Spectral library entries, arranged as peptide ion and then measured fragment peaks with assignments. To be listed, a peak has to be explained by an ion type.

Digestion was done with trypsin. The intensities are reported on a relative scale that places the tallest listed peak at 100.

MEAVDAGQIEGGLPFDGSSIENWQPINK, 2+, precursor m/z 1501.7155
* 471.291 100 y4
* 1731.830 37 y15
* 261.155 27 y2
* 332.126 21 b3
* 802.337 18 b8
* 582.323 16 y5-NH3
* 1372.682 14 y12
* 261.090 13 b2
* 899.472 13 y7
* 1028.515 12 y8
* 915.422 11 b9
* 785.431 9 y6
* 599.350 9 y5
* 372.150 9 int. DAGQ
* 325.186 8 int. PIN
* 546.222 8 b5
* 617.258 8 b6
* 1158.506 7 b12
* 1271.591 7 b13
* 1228.631 6 y10
* 528.210 6 b5-H2O
* 1487.706 6 y13
* 431.195 6 b4
* 1714.809 5 y15-NH3
* 454.264 5 y4-NH3
* 674.279 5 b7
* 1958.957 5 y18
* 403.200 5 a4
* 1044.463 4 b10
How sure: 99%

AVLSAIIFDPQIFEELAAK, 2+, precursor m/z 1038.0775
* 1145.619 100 y10
* 424.255 77 b5-H2O
* 1407.714 54 y12
* 442.265 52 b5
* 1520.800 47 y13
* 555.349 44 b6
* 120.081 40 immonium F
* 1260.645 39 y11
* 171.112 28 b2
* 284.197 28 b3
* 129.102 23 y1-H2O
* 807.424 20 y7
* 272.160 19 y3-NH3
* 147.113 18 y1
* 385.245 18 y4-NH3
* 353.218 17 b4-H2O
* 537.338 15 b6-H2O
* 201.124 15 y2-NH3
* 339.202 15 int. PQI
* 213.160 13 int. VL
* 143.118 13 a2
* 185.128 8 int. AI
* 414.271 8 a5
* 200.139 8 y2-H2O
* 185.165 8 int. VL-CO
How sure: 99%

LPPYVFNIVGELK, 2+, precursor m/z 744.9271
* 688.383 100 y12^2
* 1278.708 72 y11
* 183.149 56 a2
* 120.081 35 immonium F
* 136.076 31 immonium Y
* 211.144 30 b2
* 129.102 23 y1-H2O
* 147.113 22 y1
* 919.524 22 y8
* 260.196 21 y2
* 261.123 19 int. PY
* 1018.591 19 y9
* 639.857 16 y11^2
* 233.128 15 int. PY-CO
* 446.259 14 y4
* 772.455 13 y7
* 545.328 13 y5
* 130.086 11 y1-NH3
* 360.191 11 int. PYV
* 1181.656 11 y10
* 457.243 10 int. PPYV
* 734.385 9 int. PYVFNI
* 831.439 8 b7
* 358.175 8 int. PPY
* 658.413 6 y6
* 102.055 6 immonium E
How sure: 99%

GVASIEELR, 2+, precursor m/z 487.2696
* 129.102 100 a2
* 817.440 96 y7
* 746.403 63 y6
* 546.287 54 y4
* 157.097 49 b2
* 659.371 32 y5
* 288.203 24 y2
* 417.245 17 y3
* 175.119 14 y1
* 228.134 11 b3
* 183.113 8 int. SI-H2O
* 173.128 8 int. SI-CO
* 159.076 7 int. AS
* 297.155 6 b4-H2O
* 330.189 5 y5^2
* 131.082 4 int. AS-CO
* 728.392 4 y6-H2O
* 271.176 4 y2-NH3
* 315.165 4 b4
* 528.277 4 y4-H2O
* 478.264 3 prec-H2O^2
* 400.219 3 y3-NH3
* 243.134 3 int. IE
* 158.092 3 y1-NH3
* 372.176 2 int. IEE
* 201.124 2 int. SI
* 171.113 2 int. VA
* 215.139 1 int. IE-CO
How sure: 99%

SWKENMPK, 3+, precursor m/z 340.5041
* 129.102 100 y1-H2O
* 244.165 73 y2
* 159.091 57 immonium W
* 618.290 38 y5
* 147.113 34 y1
* 246.123 30 a2
* 130.086 21 y1-NH3
* 226.154 20 y2-H2O
* 365.183 19 y6-NH3^2
* 746.384 17 y6
* 444.224 17 int. WKE
* 600.281 16 y5-H2O
* 373.696 15 y6^2
* 104.053 14 immonium M
How sure: 98%